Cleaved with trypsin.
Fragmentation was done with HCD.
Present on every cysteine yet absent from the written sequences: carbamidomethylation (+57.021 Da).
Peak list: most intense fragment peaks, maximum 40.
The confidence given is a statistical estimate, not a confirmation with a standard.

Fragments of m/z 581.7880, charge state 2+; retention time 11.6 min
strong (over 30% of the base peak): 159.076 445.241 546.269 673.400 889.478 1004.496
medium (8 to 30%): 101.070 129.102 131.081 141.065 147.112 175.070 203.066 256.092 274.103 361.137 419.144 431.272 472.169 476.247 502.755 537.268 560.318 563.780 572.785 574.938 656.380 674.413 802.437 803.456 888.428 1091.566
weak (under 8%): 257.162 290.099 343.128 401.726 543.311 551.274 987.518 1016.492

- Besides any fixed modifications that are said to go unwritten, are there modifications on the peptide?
  Negative.

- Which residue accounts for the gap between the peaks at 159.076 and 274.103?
  The residue mass of aspartate (D) is 115.027, which matches the gap of 115.027.

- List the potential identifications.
  1. ASDSELERQK: 99%

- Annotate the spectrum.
  546.269: y9(2+)
673.400: y5
1004.496: y8
889.478: y7
445.241: y7(2+)
159.076: b2
802.437: y6
502.755: y8(2+)
256.092: b3-H2O
131.081: a2
572.785: precursor-H2O(2+)
274.103: b3
560.318: y4
431.272: y3
129.102: y1-H2O
203.066: internal-SD
361.137: b4
537.268: y9-H2O(2+)
141.065: b2-H2O
147.112: y1
656.380: y5-NH3
419.144: internal-SDSE
472.169: b5-H2O
101.070: imm(Q)
175.070: internal-SD-CO
401.726: y6(2+)
290.099: internal-SDS
257.162: y2-H2O
343.128: b4-H2O

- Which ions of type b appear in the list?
  b2, b3 and b4.

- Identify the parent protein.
  Plectin (PLEC, Q15149), residues 2038 to 2047.

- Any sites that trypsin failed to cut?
  n = 1; after R8.